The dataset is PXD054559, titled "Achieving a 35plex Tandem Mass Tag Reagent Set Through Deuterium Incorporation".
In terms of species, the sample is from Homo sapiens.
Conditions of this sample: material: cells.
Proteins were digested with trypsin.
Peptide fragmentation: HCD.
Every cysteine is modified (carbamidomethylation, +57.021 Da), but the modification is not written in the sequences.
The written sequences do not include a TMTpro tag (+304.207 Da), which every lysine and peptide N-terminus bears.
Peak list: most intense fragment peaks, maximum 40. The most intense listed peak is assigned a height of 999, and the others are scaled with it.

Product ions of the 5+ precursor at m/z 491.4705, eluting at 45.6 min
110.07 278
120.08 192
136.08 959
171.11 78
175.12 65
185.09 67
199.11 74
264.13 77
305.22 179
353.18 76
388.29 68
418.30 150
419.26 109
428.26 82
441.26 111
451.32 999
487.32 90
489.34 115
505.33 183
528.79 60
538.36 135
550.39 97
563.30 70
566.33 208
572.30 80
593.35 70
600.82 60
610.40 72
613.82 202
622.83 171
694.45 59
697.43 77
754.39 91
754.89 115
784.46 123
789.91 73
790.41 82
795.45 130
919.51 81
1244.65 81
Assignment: LSLEGDHSTPPSAYGSVK (confidence 0.99)
Mods: only the fixed ones; Precursor mass error: +2.7 ppm; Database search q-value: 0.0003; Neutral mass: 2452.316 Da
Ion assignments:
451.32	y_1
550.39	y_2
694.45	y_4
418.30	b_1
505.33	b_2
919.51	b_6
528.79	b_7++
572.30	b_8++
1244.65	b_9
622.83	b_9++
487.32	b_2-H2O
563.30	b_8-H2O++
613.82	b_9-H2O++
754.39	b_12-H2O++
789.91	b_13-H2O++
171.11	int(TP-CO)
185.09	int(PS)
199.11	int(TP)
353.18	int(PPSA)
110.07	Imm-H
136.08	Imm-Y
305.22	cleaved tag
754.89	b_12-H2O++ 13C
790.41	b_13-H2O++ 13C